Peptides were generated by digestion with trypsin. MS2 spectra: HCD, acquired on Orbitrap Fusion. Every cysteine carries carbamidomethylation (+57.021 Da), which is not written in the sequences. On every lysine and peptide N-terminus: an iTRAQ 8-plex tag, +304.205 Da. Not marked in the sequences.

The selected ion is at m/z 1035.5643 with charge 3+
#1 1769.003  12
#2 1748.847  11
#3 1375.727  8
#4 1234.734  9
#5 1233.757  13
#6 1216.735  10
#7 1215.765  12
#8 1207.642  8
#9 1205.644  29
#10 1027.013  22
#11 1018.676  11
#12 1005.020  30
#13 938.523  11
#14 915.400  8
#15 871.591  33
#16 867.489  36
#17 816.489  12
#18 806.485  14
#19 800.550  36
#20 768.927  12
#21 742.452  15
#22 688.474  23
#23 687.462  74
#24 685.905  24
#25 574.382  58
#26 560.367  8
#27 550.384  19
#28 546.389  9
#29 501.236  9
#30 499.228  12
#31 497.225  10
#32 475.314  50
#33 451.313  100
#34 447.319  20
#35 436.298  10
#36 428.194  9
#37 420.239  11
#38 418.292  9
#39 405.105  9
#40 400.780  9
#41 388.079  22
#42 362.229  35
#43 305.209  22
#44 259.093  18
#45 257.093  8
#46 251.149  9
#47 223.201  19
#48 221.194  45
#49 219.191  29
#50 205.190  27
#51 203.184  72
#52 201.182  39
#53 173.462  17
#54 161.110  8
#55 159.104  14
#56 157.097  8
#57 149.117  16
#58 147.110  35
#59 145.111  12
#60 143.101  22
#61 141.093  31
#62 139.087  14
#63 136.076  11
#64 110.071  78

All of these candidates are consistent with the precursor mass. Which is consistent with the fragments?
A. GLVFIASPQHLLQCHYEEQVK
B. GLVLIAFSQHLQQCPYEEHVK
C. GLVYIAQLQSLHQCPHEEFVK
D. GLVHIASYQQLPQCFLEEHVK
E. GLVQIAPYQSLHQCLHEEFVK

B, peptide GLVLIAFSQHLQQCPYEEHVK. Compare the matched b and y ions: 5 for A, 15 for B, 5 for C, 6 for D and 5 for E.

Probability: 99%
Peaks accounted for:
  451.313 y(1) +K
  550.384 y(2) +V
  816.489 y(4) +EH
  1205.644 y(7) +PYE
  362.229 b(1) +G
  475.314 b(2) +L
  574.382 b(3) +V
  687.462 b(4) +L
  800.550 b(5) +I
  871.591 b(6) +A
  1018.676 b(7) +F
  1233.757 b(9) +SQ
  685.905 b(10)²⁺ +H
  742.452 b(11)²⁺ +L
  806.485 b(12)²⁺ +Q
  1216.735 b(9)-NH3
  447.319 a(2)
  546.389 a(3)
  251.149 internal-HL
  259.093 internal-EE
  110.071 H immonium
  136.076 Y immonium
  305.209 intact tag